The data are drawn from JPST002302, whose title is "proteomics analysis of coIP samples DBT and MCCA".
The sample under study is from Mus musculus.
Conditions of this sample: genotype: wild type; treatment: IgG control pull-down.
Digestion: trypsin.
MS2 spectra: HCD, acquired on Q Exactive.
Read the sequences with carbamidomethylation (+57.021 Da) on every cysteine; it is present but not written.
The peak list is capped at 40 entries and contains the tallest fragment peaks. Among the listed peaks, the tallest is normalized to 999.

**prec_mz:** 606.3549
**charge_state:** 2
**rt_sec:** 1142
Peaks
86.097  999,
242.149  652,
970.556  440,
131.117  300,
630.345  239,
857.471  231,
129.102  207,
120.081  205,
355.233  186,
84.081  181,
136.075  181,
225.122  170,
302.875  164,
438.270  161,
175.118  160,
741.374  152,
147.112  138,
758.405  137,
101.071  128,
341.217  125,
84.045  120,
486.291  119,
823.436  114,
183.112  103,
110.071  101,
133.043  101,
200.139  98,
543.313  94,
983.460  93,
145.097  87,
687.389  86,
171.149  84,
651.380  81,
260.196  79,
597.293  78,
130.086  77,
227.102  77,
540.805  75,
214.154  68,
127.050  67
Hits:
1. IQLVQSGPELK	0.99
Modified residues: none
Precursor error: +2.6 ppm
Bonds covered: 8 of 10
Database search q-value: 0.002
Measured neutral mass: 1210.695 Da
Peptide ends: one end was not made by the enzyme
Residues whose order the peaks leave open: I1-Q2, P8-E9
Peak assignments:
- 86.10: imm. L/I
- 242.15: b2
- 970.56: y9
- 630.35: y6
- 857.47: y8
- 129.10: y1-H2O
- 355.23: b3
- 84.08: imm. K-NH3
- 225.12: b2-NH3
- 741.37: y7-NH3
- 147.11: y1
- 758.41: y7
- 101.07: imm. Q
- 341.22: QLV internal
- 84.05: imm. E-H2O
- 486.29: y4
- 543.31: y5
- 651.38: b6-H2O
- 260.20: y2
- 130.09: y1-NH3
- 227.10: PE internal
- 540.81: y10-H2O^2+
- 214.15: a2